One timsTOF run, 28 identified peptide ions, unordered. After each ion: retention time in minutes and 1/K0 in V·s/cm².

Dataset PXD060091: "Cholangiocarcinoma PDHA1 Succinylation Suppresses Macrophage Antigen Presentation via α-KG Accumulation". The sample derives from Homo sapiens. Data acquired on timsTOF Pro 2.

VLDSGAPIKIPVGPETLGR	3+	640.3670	45.2	0.866
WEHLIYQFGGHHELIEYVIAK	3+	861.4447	46.9	1.048
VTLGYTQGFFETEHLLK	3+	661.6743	49.8	0.928
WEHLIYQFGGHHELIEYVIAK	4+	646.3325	46.9	0.926
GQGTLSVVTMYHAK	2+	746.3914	28.4	1.079
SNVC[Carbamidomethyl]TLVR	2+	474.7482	17.0	0.824
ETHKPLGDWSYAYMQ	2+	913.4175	37.0	1.129
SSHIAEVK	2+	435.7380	6.9	0.795
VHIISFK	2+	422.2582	22.9	0.783
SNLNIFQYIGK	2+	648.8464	52.1	0.985
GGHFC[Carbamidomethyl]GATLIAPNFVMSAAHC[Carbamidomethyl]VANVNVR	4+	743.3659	51.5	1.028
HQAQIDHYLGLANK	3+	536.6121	23.5	0.828
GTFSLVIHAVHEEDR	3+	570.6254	33.8	0.882
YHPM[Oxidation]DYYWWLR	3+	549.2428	46.4	0.826
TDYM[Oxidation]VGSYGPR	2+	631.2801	20.2	0.946
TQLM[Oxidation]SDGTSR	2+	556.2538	7.2	0.857
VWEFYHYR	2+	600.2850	32.7	0.941
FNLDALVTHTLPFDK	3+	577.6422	54.9	0.810
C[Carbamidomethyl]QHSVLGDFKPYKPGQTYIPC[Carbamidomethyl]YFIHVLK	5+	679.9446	48.5	0.962
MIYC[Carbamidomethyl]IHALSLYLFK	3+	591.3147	55.3	0.893
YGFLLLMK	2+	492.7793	53.9	0.860
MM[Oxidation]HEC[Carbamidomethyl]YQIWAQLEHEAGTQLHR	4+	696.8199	43.0	0.927
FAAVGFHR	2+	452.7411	19.0	0.836
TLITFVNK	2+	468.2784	34.1	0.823
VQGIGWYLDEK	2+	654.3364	43.0	0.989
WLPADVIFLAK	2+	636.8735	58.8	0.943
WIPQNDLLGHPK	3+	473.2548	31.7	0.784
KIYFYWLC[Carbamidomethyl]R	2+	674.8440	46.2	0.964